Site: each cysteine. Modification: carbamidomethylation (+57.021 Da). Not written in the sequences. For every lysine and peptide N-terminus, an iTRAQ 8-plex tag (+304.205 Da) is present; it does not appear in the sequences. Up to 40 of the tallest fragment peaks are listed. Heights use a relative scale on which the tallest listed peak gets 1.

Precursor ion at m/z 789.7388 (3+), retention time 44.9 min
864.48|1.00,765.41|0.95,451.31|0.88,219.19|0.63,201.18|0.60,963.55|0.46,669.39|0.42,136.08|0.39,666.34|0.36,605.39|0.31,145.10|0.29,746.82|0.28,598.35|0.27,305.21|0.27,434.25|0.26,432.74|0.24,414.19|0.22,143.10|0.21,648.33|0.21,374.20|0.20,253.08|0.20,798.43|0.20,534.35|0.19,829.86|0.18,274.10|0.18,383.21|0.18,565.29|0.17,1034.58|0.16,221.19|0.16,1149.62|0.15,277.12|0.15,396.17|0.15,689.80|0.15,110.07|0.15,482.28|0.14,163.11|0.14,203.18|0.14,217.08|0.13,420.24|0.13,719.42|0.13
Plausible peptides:
  EMTVVVADTGDFEAM(+15.99)K 99%
Modified residues: oxidation on M15
Molecular formula: C88[13C]14H167N23[15N]2O34S2
Theoretical neutral mass: 2366.1959 Da
Bonds covered: 11 of 15
Species: Penaeus vannamei
Peak labels:
* 217.08 = internal-DT
* 274.10 = internal-DTG
* 277.12 = internal-FE
* 305.21 = intact tag
* 434.25 = b1
* 451.31 = y1
* 534.35 = y2-64
* 598.35 = y2
* 605.39 = y3-64
* 648.33 = b3-18
* 666.34 = b3
* 669.39 = y3
* 765.41 = b4
* 798.43 = y4
* 864.48 = b5
* 963.55 = b6
* 1034.58 = b7
* 1149.62 = b8

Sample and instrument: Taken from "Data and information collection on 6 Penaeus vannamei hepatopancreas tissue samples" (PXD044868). The sample was sourced from Penaeus vannamei. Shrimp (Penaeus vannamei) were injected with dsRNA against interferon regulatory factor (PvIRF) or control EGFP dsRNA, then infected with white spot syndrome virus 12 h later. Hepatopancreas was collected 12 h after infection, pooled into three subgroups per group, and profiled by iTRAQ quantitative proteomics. The sample: material: hepatopancreas; treatment: white spot syndrome virus infection; time: 12 h post infection. Proteins were subjected to digestion with trypsin. Note that the instrument was Q Exactive HF.